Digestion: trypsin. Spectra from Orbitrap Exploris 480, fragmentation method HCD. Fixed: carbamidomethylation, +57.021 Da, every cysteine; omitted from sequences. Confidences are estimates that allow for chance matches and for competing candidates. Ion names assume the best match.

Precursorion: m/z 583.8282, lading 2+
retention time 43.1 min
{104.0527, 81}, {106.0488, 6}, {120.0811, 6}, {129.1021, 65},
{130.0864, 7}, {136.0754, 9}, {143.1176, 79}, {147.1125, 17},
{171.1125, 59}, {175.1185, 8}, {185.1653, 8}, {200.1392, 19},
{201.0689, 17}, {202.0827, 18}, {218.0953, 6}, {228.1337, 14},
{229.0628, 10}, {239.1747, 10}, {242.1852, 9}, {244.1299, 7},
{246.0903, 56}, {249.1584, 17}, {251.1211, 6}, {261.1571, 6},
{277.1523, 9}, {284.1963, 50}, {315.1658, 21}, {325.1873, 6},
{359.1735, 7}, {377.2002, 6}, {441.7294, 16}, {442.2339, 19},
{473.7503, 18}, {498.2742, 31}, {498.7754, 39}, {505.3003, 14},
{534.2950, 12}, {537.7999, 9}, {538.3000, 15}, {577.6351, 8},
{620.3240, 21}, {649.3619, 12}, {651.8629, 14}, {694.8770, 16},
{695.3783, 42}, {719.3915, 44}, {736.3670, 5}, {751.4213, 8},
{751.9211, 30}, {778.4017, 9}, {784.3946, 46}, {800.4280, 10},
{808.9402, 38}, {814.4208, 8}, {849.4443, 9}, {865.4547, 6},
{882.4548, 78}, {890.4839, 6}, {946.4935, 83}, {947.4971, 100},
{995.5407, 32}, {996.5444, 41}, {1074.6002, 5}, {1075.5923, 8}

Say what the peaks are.
y1 (147.1125), y2 (261.1571), y7 (784.3946), y8^2 (442.2339), y9 (996.5444), y9^2 (498.7754), y10^2 (534.2950), b2 (171.1125), b3 (284.1963), y1-H2O (129.1021), y1-NH3 (130.0864), y2-NH3 (244.1299), y8-H2O (865.4547), a2 (143.1176)

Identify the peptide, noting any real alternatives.
VALVGSHLENK
Conf.: 0.95
Likely also present: MNLSNLKPAEGSTKTR, 3+, precursor 582.98. Ions: y1 (175.1185), b2 (246.0903), b3 (359.1735), y6 (649.3619), y7 (778.4017), y8 (849.4443), y9 (946.4935)